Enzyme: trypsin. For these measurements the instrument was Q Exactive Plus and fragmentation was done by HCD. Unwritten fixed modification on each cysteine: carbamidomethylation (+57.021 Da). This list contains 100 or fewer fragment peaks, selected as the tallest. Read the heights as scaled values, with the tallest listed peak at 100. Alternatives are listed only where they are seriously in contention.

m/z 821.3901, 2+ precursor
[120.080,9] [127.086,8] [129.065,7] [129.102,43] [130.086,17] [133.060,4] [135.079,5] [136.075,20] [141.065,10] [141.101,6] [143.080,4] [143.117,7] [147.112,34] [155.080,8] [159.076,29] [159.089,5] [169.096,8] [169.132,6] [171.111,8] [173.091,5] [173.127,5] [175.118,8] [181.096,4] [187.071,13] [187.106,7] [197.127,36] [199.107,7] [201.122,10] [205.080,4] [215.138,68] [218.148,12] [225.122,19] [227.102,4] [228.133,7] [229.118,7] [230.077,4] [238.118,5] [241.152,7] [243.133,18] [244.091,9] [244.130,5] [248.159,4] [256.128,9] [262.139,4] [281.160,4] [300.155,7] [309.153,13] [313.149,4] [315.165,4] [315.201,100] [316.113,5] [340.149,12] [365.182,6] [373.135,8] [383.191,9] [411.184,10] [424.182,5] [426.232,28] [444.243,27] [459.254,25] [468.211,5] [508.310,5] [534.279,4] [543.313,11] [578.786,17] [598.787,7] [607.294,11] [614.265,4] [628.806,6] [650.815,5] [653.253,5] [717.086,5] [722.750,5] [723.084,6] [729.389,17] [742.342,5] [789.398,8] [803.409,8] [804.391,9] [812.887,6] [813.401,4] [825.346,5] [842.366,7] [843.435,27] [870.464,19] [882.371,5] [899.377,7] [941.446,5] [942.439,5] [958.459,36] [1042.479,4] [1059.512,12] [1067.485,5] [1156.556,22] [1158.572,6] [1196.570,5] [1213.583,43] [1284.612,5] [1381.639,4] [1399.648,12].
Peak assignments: 147.112 y1, 218.148 y2, 315.201 y3, 444.243 y4, 543.313 y5, 729.389 y6, 843.435 y7, 958.459 y8, 1059.512 y9, 1156.556 y10, 578.786 y10^2, 1213.583 y11, 607.294 y11^2, 1284.612 y12, 1399.648 y13, 243.133 b2, 129.102 y1-H2O, 130.086 y1-NH3, 201.122 y2-NH3, 426.232 y4-H2O, 941.446 y8-NH3, 1042.479 y9-NH3, 1196.570 y11-NH3, 598.787 y11-NH3^2, 1381.639 y13-H2O, 225.122 b2-H2O, 340.149 b3-H2O, 411.184 b4-H2O, 468.211 b5-H2O, 215.138 a2, 812.887 prec-NH3^2, 127.086 int(GP-CO), 129.065 int(AG), 141.101 int(PA-CO), 155.080 int(GP), 159.076 int(DA-CO), 169.096 int(PA), 171.111 int(PT-CO), 181.096 int(PT-H2O), 187.071 int(DA), 199.107 int(PT), 227.102 int(EP), 229.118 int(ID), 230.077 int(N(+0.98)N), 238.118 int(GPT-H2O), 244.091 int(DAG), 256.128 int(GPT), 300.155 int(IDA), 159.089 imm(W)
Proposed sequence: EIDAGPTN(+0.98)NWVEPAK
Probability: 0.90
Other contenders: EIDAGPTNN(+0.98)WVEPAK [0.05]
These differ only in where the modification sits.
Modifications: deamidation on N8
Formula: C72H108N18O26
Monoisotopic mass: 1640.7682 Da
Mass error: -1.6 ppm
Share of listed intensity explained: 68%
Order not fixed by the main ion series: E1-I2